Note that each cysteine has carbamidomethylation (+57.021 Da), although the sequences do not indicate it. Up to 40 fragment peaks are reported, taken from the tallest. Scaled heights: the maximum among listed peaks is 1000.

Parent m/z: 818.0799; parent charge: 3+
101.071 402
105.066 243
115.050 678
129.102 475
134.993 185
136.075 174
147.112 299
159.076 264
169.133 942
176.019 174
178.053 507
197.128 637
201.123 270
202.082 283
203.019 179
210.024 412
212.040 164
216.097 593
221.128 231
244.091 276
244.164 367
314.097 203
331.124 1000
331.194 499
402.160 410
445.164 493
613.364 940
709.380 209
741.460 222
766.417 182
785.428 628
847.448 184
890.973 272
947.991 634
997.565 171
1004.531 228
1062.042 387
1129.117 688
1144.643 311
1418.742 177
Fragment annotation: y1 (147.112), y2 (244.164), y3 (331.194), y6 (613.364), y7 (741.460), y9 (997.565), y10 (1144.643), y12^2+ (709.380), y14^2+ (847.448), y15^2+ (890.973), y16^2+ (947.991), y17^2+ (1004.531), y18^2+ (1062.042), b1 (115.050), b2 (202.082), b4 (445.164), y1-H2O (129.102), internal-LS (201.123), internal-SQ (216.097), internal-QD (244.091), internal-SQD (331.124), immonium Q (101.071), immonium Y (136.075)
Likeliest peptide: [+43.0058]-ASQDINSYLSWFQQKPGKSPK (75%)
Observed mass: 2451.218 Da

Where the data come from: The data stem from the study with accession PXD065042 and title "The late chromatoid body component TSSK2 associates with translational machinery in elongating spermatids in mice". This one is from Mus musculus. The sample was digested using trypsin. Peptides were fragmented with HCD and the spectra were recorded on Q Exactive HF.